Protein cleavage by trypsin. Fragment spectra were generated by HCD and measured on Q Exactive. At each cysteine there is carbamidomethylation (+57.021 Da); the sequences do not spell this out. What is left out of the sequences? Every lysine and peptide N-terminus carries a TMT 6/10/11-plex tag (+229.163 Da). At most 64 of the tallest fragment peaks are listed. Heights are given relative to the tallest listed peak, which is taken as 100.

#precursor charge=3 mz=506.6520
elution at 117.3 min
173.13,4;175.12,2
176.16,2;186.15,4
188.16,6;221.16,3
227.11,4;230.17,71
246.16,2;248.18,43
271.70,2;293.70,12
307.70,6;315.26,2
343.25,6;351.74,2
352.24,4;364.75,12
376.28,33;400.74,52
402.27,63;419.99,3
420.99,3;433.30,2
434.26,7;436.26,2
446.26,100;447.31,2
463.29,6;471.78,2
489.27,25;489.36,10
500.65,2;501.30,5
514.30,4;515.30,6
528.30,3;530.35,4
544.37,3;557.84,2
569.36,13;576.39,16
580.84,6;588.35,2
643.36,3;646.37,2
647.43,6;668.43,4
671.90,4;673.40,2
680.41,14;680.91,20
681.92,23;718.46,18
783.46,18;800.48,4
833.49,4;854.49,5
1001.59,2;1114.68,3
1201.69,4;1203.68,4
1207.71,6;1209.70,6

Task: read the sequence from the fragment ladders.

For the precursor at m/z 506.6520 in charge state 3+, the neutral mass is 1516.934 Da.

The y series goes from the C-terminus, and its starting value is water plus a proton (19.018):
y1 376.28: +357.26 = K(+229.16)
y2 489.36: +113.08 = L/I
y3 576.39: +87.03 = S
y4 647.43: +71.04 = A
y5 718.46: +71.03 = A
y6 833.49: +115.03 = D
Gap between the last y ion and the whole peptide (MH+): 684.45 = residues left unassigned

We read the b series from the N-terminus, starting from a proton (1.007):
b1 343.25: +342.24 = L/I with the terminal +229.16
b 800.48: +457.23 = residues left unassigned

Between the cleavages of b 343.25 and y 833.49, by the precursor mass: 342.21 = residues left unassigned

So far the sequence reads L[342.21 Da]DAASLK, with masses in place of the unread parts. Read L as L or I.

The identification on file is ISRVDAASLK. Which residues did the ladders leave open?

342.21 Da is SRV, whose residues add up to 342.202.
Peptide mass: 1516.934 Da (calculated).

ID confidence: 0.99
What each peak is:
intact tag	230.17
b_3^2	293.70
a_1	315.26
b_1	343.25
y_1	376.28
b_5^2	400.74
b_6^2	436.26
b_7^2	471.78
y_2	489.36
parent-H2O^3	500.65
b_8^2	515.30
b_3-NH3	569.36
y_3	576.39
y_9^2	588.35
y_4	647.43
b_4-NH3	668.43
y_5	718.46
b_5-NH3	783.46
b_5	800.48
y_6	833.49
b_6-NH3	854.49